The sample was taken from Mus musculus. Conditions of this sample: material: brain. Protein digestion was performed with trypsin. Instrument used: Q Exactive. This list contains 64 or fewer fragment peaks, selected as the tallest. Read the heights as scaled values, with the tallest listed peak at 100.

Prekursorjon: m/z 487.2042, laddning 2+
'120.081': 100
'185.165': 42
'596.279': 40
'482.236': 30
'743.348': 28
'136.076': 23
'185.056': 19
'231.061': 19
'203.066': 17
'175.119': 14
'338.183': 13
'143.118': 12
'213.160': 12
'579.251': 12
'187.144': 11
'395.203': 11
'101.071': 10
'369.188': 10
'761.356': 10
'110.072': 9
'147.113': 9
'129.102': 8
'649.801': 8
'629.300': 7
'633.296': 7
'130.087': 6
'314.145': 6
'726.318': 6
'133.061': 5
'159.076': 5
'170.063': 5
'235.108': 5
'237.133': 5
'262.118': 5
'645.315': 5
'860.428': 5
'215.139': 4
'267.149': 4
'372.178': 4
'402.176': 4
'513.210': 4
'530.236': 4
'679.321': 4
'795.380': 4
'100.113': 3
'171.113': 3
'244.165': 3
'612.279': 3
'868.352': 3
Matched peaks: 175.119 = y1+ +R, 338.183 = y2+ +Y, 395.203 = y3+ +G, 482.236 = y4+ +S, 596.279 = y5+ +N, 743.348 = y6+ +F, 372.178 = y6++, 231.061 = b2+ +DD, 579.251 = y5-NH3+, 726.318 = y6-NH3+, 203.066 = a2+, 262.118 = FN internal, 120.081 = immonium F, 136.076 = immonium Y
Interpretation: DDFNSGYR
Posterior probability: 99%
Alternative assignments: none close
Chemical formula: C41H56N12O16
Theoretical neutral mass: 972.3937 Da
Precursor error: +0.1 ppm
Matched intensity: 55%
Bonds covered: 6 of 7
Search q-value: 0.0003
Protein match: Eukaryotic translation initiation factor 4H (Eif4h, Q9WUK2)
Order taken from the database: none